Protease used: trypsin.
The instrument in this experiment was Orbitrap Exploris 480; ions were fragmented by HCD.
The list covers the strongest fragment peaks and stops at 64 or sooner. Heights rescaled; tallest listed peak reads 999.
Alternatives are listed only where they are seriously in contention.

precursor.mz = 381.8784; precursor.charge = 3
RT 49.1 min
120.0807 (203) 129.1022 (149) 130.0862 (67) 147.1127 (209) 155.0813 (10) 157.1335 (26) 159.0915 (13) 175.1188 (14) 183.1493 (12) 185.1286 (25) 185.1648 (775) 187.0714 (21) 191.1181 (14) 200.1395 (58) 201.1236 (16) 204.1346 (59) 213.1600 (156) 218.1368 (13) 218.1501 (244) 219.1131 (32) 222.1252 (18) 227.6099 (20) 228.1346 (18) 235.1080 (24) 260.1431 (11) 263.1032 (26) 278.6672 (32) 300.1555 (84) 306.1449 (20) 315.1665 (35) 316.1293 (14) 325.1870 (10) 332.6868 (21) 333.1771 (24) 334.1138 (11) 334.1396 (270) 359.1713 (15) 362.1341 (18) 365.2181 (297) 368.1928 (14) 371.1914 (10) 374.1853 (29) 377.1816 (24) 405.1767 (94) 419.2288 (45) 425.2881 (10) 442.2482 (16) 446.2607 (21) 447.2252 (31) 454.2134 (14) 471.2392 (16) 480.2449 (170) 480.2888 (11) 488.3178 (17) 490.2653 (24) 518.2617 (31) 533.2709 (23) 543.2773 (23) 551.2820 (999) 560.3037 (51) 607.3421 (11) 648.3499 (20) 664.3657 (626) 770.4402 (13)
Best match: MKNPLNLEGK
Reliability: 90%
Modified residues: none
Chemical formula: C49H86N14O15S
Precursor mass error: +1.4 ppm
Backbone bonds with an ion: 8 of 9
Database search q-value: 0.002
Neutral mass: 1142.613 Da
Stretches of unproven order: M1-K2
Annotated peaks: 147.1127 is y1, 204.1346 is y2, 333.1771 is y3, 446.2607 is y4, 560.3037 is y5, 770.4402 is y7, 260.1431 is b2, 374.1853 is b3, 471.2392 is b4, 129.1022 is y1-H2O, 130.0862 is y1-NH3, 315.1665 is y3-H2O, 543.2773 is y5-NH3, 454.2134 is b4-NH3, 227.6099 is b4-NH3++